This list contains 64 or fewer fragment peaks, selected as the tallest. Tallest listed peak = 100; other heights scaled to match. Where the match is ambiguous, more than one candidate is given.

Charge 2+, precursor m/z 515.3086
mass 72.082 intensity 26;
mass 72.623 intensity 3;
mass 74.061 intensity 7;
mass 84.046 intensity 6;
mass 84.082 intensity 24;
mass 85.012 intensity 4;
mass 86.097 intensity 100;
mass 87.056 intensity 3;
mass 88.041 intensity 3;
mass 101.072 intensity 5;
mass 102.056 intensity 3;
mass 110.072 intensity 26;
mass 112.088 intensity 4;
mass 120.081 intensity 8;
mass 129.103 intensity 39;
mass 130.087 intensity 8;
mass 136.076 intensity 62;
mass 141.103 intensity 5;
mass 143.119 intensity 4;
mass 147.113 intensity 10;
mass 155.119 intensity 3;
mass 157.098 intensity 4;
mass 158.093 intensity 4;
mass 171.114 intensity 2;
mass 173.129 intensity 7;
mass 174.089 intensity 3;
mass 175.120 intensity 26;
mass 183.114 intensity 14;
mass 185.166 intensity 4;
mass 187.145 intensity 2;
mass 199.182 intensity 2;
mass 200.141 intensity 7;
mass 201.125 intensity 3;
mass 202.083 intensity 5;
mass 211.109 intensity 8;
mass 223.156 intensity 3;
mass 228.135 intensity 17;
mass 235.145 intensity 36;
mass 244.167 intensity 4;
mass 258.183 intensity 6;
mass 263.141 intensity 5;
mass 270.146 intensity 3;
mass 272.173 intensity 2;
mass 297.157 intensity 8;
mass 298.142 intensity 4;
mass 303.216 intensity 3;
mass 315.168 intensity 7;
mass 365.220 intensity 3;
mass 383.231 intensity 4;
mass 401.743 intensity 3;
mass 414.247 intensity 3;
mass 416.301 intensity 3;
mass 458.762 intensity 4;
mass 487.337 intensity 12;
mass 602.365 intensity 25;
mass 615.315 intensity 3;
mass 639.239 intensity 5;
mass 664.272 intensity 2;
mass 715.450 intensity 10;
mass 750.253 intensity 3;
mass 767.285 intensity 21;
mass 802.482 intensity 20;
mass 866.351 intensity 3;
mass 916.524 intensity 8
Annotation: y1 (175.120), y2 (303.216), y3 (416.301), y4 (487.337), y5 (602.365), y6 (715.450), y7 (802.482), y7^2 (401.743), y8 (916.524), y8^2 (458.762), b2 (228.135), b3 (315.168), y1-NH3 (158.093), b2-NH3 (211.109), b3-H2O (297.157), b3-NH3 (298.142), a2 (200.141), int(SI-CO) (173.129), int(NS-CO) (174.089), int(SI-H2O) (183.114), int(SI) (201.125), int(NS) (202.083), imm. K-NH3 (84.082), imm. L/I (86.097), imm. N (87.056), imm. D (88.041), imm. R-NH3 (112.088)
Sequence: LNSIDALKR
Confidence in the match: 99%
Calculated mass: 1028.5978 Da
Error: +4.7 ppm
Share of listed intensity explained: 50%
Neutral mass: 1028.603 Da

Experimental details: Species in the dataset: Candidatus Kuenenia stuttgartensis and Candidatus Brocadia sapporoensis. Conditions of this sample: material: enrichment culture biomass. The peptides come from proteins digested with trypsin. Acquisition details: instrument Q Exactive, fragmentation HCD.